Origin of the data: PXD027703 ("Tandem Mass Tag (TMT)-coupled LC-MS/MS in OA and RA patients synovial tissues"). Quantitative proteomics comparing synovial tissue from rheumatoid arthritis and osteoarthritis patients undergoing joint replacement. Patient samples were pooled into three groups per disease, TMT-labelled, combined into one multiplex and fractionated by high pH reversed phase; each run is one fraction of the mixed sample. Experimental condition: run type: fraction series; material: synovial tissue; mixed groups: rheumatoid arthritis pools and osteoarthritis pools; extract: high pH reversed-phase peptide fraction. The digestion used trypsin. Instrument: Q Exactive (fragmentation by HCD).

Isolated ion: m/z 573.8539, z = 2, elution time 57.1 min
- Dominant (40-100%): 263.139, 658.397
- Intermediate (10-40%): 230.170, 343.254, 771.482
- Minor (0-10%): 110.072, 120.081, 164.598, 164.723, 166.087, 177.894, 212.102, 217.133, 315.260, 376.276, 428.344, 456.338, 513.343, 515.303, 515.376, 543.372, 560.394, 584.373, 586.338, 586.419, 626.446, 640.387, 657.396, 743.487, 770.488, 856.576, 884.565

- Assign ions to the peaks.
  immonium F (120.081) | y1 (166.087) | intact tag (230.170) | y2 (263.139) | a1 (315.260) | b1 (343.254) | a2 (428.344) | b2 (456.338) | a3 (515.376) | b3 (543.372) | b4-H2O (640.387) | b4 (658.397) | a5 (743.487) | b5 (771.482) | a6 (856.576) | b6 (884.565)

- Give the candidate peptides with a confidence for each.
  [TMT6plex]-ILSDLLPF 0.99

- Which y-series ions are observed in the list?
  y1 and y2.

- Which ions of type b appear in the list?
  b1, b2, b3, b4, b5 and b6.

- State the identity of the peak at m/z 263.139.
  For m/z 263.139, the assignment is y2: the last 2 residues (PF), charge 1+.

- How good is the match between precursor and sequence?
  We calculate m/z 573.8522, so the error is +2.9 ppm.